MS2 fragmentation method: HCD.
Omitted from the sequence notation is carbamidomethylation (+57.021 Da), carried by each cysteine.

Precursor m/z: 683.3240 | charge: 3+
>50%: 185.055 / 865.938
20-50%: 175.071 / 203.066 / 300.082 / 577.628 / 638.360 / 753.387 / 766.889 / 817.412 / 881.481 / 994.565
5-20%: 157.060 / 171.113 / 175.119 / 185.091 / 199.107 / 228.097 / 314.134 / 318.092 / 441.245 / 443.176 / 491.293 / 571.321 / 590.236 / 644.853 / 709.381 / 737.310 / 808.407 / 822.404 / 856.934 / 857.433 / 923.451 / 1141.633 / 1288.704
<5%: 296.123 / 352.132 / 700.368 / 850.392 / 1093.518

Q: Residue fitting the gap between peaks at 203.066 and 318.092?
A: Measured gap 115.026 versus residue mass 115.027: a match to aspartate (D).

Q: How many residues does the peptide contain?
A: 17 residues long.

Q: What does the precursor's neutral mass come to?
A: Neutral mass: 2046.950 Da; formula: (m/z − 1.00728) × 3.

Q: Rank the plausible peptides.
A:
- N(deam)SDPTDEFFLKDFSTKR	99%

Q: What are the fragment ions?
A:
171.11,int PT-CO
175.07,a2
175.12,y1
185.06,b2-H2O
199.11,int PT
203.07,b2
296.12,int DPT-H2O
300.08,b3-H2O
314.13,int DPT
318.09,b3
441.25,y7²⁺
443.18,int PTDE
491.29,y4
571.32,y9²⁺
577.63,y14³⁺
638.36,y5
644.85,y10²⁺
700.37,y11-H2O²⁺
709.38,y11²⁺
737.31,int PTDEFF
753.39,y6
766.89,y12²⁺
808.41,y13-H2O²⁺
817.41,y13²⁺
856.93,y14-H2O²⁺
857.43,y14-NH3²⁺
865.94,y14²⁺
881.48,y7
923.45,y15²⁺
994.57,y8
1141.63,y9
1288.70,y10